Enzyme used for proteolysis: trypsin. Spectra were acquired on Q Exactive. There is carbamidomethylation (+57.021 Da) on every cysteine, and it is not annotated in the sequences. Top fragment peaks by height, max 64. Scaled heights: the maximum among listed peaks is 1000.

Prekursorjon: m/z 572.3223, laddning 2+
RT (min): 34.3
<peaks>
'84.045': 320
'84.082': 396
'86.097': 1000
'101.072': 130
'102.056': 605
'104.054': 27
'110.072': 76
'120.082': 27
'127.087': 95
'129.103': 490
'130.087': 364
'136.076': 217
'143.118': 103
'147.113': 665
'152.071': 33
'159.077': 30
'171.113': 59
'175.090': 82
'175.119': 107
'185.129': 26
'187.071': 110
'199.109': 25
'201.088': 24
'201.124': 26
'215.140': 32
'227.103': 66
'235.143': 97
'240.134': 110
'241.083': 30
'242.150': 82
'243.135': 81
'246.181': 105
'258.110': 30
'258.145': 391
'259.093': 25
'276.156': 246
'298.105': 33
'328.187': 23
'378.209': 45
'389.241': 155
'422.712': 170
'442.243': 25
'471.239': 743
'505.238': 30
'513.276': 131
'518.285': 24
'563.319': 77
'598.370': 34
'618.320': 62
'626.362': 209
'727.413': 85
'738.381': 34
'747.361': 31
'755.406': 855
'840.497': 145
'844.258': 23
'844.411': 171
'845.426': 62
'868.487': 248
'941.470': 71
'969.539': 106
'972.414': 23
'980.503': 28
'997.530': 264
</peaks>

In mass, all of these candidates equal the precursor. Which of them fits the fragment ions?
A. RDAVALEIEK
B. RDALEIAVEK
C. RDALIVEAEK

Choice A, RDAVALEIEK. How many b and y ions match? 11 for A, 4 for B and 4 for C.

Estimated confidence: almost certain, 99%
Fragment matches: 84.05 (immonium E-H2O), 84.08 (immonium K-NH3), 86.10 (immonium L/I), 102.06 (immonium E), 129.10 (y(1)-H2O), 130.09 (y(1)-NH3), 143.12 (int(AV-CO)), 147.11 (y(1)), 159.08 (int(DA-CO)), 171.11 (int(AV)), 185.13 (int(AL)), 187.07 (int(DA)), 215.14 (int(LE-CO)), 242.15 (int(AVA)), 243.14 (int(LE)), 258.15 (y(2)-H2O), 276.16 (y(2)), 378.21 (b(7)²⁺), 389.24 (y(3)), 442.24 (b(4)), 513.28 (b(5)), 518.29 (y(4)), 563.32 (precursor-H2O²⁺), 598.37 (a(6)), 626.36 (b(6)), 727.41 (a(7)), 738.38 (b(7)-NH3), 755.41 (b(7)), 840.50 (a(8)), 868.49 (b(8)), 969.54 (y(9)-H2O), 980.50 (b(9)-NH3), 997.53 (b(9))